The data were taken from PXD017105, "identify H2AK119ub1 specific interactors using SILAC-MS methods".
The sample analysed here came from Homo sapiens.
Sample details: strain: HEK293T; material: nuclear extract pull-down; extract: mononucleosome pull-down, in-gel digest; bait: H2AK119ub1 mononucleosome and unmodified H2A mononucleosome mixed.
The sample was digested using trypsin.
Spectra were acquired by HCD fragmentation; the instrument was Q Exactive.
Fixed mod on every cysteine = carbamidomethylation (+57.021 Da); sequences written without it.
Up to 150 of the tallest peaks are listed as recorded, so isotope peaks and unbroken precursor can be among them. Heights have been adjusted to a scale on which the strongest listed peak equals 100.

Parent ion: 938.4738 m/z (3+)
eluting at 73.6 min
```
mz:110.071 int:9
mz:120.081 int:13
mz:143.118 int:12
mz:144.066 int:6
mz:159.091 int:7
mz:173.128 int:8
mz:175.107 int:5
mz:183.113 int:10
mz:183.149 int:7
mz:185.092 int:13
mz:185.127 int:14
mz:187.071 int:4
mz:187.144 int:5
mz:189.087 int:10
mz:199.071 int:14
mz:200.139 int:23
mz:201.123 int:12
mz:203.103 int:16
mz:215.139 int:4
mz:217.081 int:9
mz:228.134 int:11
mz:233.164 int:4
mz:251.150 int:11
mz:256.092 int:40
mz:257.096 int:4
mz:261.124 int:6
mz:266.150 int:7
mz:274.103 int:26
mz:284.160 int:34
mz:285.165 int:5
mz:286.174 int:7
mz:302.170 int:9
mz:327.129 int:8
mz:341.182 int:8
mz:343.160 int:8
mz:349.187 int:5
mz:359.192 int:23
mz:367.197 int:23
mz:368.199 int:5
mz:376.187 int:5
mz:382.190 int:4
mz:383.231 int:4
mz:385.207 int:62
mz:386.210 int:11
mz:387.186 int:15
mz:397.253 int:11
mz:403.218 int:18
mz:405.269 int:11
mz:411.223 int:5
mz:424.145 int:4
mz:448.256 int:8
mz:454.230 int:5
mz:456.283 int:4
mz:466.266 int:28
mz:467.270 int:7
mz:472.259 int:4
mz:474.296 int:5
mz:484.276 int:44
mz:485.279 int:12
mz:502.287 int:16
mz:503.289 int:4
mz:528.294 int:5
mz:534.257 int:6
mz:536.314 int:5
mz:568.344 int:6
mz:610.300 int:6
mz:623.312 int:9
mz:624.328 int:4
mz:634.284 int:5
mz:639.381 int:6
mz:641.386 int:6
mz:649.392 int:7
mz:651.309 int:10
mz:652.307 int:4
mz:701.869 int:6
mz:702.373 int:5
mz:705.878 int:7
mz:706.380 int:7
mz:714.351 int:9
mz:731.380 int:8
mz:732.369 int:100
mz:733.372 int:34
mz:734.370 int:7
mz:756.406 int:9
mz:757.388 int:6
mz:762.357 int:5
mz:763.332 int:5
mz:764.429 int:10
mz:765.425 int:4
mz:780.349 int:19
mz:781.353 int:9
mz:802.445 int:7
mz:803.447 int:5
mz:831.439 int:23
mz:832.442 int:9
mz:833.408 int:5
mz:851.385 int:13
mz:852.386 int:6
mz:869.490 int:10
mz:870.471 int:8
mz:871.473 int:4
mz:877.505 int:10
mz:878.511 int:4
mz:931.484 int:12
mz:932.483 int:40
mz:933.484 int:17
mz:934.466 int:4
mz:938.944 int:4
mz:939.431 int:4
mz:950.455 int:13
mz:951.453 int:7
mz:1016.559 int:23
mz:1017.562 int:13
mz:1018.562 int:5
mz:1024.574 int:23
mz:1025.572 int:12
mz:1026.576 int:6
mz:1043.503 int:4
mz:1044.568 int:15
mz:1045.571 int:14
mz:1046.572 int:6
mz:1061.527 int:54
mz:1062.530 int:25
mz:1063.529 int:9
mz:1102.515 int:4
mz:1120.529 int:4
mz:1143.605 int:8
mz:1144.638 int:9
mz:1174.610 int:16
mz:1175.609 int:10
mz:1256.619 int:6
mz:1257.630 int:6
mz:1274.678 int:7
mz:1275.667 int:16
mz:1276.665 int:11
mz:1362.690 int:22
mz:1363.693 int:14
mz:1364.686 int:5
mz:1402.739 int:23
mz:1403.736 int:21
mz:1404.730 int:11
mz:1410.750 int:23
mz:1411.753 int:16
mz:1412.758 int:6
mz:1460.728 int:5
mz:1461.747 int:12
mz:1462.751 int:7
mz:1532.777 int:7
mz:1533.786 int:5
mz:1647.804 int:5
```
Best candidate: TTVTVPNDGGPIEAVSTIETVPYWTR[Label:13C(6)15N(4)]
ID confidence: highly likely
Modifications: a heavy SILAC label on R26; Chemical formula: C119[13C]6H195N27[15N]4O42; Calculated mass: 2812.4159 Da; Precursor mass error: -5.8 ppm; Backbone bonds with an ion: 14 of 25; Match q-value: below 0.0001; Protein: Rac GTPase-activating protein 1 (RACGAP1, Q9H0H5); Location: 219-244; Organism: Homo sapiens; Neutral mass: 2812.400 Da; Residues whose order the peaks leave open: P6-A14, P22-W24
Assignments:
  185.127 y1
  286.174 y2
  732.369 y5
  831.439 y6
  932.483 y7
  1061.527 y8
  1174.610 y9
  1275.667 y10
  1362.690 y11
  1461.747 y12
  731.380 y12++
  1256.619 y23++
  203.103 b2
  302.170 b3
  403.218 b4
  502.287 b5
  714.351 y5-H2O
  185.092 b2-H2O
  284.160 b3-H2O
  385.207 b4-H2O
  484.276 b5-H2O
  175.107 a2
  173.128 int. TV-CO
  183.113 int. TV-H2O
  187.144 int. TI-CO
  189.087 int. ST
  201.123 int. TV
  215.139 int. TI
  261.124 int. PY
  327.129 int. PND
  359.192 int. AVST
  387.186 int. EAVS
  411.223 int. PIEA
  159.091 imm. W
  285.165 b3-H2O iso1
  386.210 b4-H2O iso1
  485.279 b5-H2O iso1
  503.289 b5 iso1
  733.372 y5 iso1
  734.370 y5 iso2
  832.442 y6 iso1
  933.484 y7 iso1
  1062.530 y8 iso1
  1063.529 y8 iso2
  1175.609 y9 iso1
  1276.665 y10 iso1
  1363.693 y11 iso1
  1364.686 y11 iso2
  1462.751 y12 iso1